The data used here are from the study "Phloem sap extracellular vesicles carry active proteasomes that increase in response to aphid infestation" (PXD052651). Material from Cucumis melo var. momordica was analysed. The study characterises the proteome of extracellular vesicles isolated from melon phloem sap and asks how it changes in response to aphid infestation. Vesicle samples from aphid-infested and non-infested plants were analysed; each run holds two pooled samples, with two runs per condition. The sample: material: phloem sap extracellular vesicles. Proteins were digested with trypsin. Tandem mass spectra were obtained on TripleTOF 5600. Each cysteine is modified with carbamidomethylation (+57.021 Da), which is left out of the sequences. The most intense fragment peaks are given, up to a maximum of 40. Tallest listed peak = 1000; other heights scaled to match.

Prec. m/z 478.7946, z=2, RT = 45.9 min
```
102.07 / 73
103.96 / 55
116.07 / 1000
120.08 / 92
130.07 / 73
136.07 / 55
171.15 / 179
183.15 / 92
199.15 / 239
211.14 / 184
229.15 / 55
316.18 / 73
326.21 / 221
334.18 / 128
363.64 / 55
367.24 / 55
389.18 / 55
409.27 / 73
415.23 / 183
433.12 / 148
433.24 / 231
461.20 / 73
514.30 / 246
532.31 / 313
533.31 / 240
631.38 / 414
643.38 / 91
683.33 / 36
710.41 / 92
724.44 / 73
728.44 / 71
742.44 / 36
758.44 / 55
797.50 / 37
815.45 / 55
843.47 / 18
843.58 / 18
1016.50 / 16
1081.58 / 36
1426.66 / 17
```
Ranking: {"VVVSFVPLP": "99%"}
Modifications: none | Calculated mass: 955.5743 Da | Mass error: +0.4 ppm | Explained intensity: 64% | Cleavages seen: 5 of 8 | Source protein: Aspartic protease inhibitor (E5676_scaffold202G002060, A0A5A7SJ25) | Order not fixed by the main ion series: V3-F5
Labelled peaks:
y1 116.07
immonium F 120.08
a2 171.15
b2 199.15
y2-H2O 211.14
y2 229.15
y3 326.21
b4-H2O 367.24
internal VVSF 433.24
b5-H2O 514.30
b5 532.31
b6 631.38
b7 728.44
y7 758.44